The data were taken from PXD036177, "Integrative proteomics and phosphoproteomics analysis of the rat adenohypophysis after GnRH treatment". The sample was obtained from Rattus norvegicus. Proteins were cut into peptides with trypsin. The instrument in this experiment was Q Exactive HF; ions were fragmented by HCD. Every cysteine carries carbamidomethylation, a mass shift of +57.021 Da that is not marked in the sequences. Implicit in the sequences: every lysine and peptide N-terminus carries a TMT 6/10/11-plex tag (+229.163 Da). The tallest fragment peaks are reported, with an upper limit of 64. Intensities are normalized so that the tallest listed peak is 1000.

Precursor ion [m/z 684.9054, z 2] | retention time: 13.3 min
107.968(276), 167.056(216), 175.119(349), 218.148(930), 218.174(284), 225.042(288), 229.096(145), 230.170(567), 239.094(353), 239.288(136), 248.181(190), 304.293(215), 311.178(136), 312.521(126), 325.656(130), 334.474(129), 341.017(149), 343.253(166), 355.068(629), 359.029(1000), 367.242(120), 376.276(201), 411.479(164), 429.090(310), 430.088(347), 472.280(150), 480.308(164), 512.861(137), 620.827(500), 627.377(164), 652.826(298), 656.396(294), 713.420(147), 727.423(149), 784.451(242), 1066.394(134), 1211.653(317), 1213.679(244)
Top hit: NQIAAHEK, 90%
Modifications: only the fixed ones
Calculated monoisotopic mass: 1367.7927 Da
Error: +2.6 ppm
Share of listed intensity explained: 17%
Bond coverage: 5 of 7
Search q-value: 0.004
Organism: Rattus norvegicus
Measured neutral mass: 1367.796 Da
Peak annotations:
376.276	y1
713.420	y4
784.451	y5
472.280	b2
656.396	b4
727.423	b5
230.170	intact tag